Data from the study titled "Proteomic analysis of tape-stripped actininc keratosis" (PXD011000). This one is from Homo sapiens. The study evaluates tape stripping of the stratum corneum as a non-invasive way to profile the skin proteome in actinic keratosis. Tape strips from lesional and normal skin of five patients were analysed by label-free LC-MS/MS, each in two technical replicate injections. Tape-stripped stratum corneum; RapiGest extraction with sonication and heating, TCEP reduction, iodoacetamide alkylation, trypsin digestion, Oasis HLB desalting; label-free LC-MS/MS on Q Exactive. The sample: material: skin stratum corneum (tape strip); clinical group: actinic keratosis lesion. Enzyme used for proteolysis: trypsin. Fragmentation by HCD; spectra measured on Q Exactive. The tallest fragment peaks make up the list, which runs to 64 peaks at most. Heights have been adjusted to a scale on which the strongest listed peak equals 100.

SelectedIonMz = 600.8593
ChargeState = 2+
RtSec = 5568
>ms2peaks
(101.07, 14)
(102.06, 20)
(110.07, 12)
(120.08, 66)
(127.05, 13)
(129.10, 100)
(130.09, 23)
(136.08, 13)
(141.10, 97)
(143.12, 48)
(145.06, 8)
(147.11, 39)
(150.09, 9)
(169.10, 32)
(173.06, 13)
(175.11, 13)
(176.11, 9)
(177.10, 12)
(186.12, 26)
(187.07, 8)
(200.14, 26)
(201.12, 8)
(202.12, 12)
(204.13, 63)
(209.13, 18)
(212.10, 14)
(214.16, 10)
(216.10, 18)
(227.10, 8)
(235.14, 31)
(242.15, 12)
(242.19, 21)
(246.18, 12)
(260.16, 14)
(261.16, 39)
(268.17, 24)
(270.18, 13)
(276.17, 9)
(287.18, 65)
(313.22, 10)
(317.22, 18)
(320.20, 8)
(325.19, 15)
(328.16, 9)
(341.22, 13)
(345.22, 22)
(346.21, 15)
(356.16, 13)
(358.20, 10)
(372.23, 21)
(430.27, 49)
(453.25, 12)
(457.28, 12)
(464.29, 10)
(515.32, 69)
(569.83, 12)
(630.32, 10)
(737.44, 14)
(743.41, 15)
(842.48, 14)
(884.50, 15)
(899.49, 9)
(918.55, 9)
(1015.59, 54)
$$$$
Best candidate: [Carbamidomethyl]-KPNLQVFLGK, leaning; alternatively K[Carbamidomethyl]PNLQVFLGK, doubtful
Protein: Kallikrein-6 (KLK6, Q92876)
Measured neutral mass: 1199.704 Da
Ion assignments for the leading candidate: y1+ (147.11), y2+ (204.13), y3+ (317.22), y4+ (464.29), y6++ (346.21), y8+ (918.55), y9+ (1015.59), b1+ (186.12), b6+ (737.44), b7+ (884.50), y1-H2O+ (129.10), y1-NH3+ (130.09), PNL internal (325.19), LQV internal (341.22), PNLQ internal (453.25), immonium Q (101.07), immonium F (120.08)